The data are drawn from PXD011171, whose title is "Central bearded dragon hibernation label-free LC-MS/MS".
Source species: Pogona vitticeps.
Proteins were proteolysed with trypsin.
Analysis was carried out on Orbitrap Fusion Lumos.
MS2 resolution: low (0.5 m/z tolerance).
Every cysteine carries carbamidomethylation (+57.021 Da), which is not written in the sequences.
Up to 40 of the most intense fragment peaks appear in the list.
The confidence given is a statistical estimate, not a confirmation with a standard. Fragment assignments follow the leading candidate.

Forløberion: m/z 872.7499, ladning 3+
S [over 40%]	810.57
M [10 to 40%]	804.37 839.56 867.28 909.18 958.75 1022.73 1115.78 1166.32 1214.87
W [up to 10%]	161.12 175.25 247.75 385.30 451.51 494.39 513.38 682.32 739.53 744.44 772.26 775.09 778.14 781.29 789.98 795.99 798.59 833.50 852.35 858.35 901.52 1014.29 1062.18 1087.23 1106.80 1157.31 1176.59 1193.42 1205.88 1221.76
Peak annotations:
m/z 494.39: y3
m/z 247.75: y3++
m/z 1193.42: y8
m/z 739.53: y11++
m/z 789.98: y12++
m/z 909.18: y14++
m/z 958.75: y15++
m/z 1022.73: y16++
m/z 682.32: y16+++
m/z 1087.23: y17++
m/z 1115.78: y18++
m/z 1166.32: y19++
m/z 1214.87: y20++
m/z 839.56: y21+++
m/z 1062.18: b19++
m/z 1221.76: b21++
m/z 161.12: a2
m/z 858.35: y13++ or b16++
Plausible peptides:
#1 TSPTGEKVTHTGQVYEEYDYRR (confidence 99%)
Formula: C113H170N32O40 | Error: +1.0 ppm | Share of listed intensity explained: 46% | Backbone bonds with an ion: 13 of 21 | From protein: NADH dehydrogenase [ubiquinone] iron-sulfur protein 6, mitochondrial (NDUFS6, A0A6J0TWA4) | Location: 40-61 | Observed mass: 2615.228 Da